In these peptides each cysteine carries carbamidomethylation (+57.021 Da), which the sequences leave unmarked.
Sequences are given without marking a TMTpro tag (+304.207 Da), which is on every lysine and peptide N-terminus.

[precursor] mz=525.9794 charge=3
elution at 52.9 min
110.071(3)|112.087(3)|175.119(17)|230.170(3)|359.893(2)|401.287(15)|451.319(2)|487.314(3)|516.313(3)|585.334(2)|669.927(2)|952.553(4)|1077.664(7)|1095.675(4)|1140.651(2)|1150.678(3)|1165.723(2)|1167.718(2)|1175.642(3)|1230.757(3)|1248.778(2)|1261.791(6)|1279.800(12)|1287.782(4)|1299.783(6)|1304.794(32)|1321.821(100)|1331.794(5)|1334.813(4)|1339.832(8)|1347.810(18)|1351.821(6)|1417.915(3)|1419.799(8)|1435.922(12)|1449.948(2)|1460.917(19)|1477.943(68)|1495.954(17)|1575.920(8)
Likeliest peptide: RKS(ph)DLLR
Assignment confidence: probable, 90%
Backbone bonds with an ion: 3 of 6
Peaks accounted for:
- 175.119: y(1)
- 401.287: y(3)
- 516.313: y(4)
- 1175.642: b(4)
- 585.334: y(5)-H3PO4
- 1077.664: b(4)-H3PO4
- 1575.920: p
- 112.087: imm(R-NH3)

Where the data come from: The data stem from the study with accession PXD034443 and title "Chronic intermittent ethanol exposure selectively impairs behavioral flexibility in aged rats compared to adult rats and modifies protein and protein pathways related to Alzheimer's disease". This sample is of Rattus norvegicus origin. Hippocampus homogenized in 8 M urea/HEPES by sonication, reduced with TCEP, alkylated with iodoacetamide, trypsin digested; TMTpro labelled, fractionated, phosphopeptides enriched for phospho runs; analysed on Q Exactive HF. Experimental condition: material: hippocampus; time: young adult (8 weeks old at start); extract: phosphopeptide enrichment; tmt mix: ethanol gavage and water gavage rats; fraction: 10. The peptides come from proteins digested with trypsin. MS instrument: Q Exactive HF.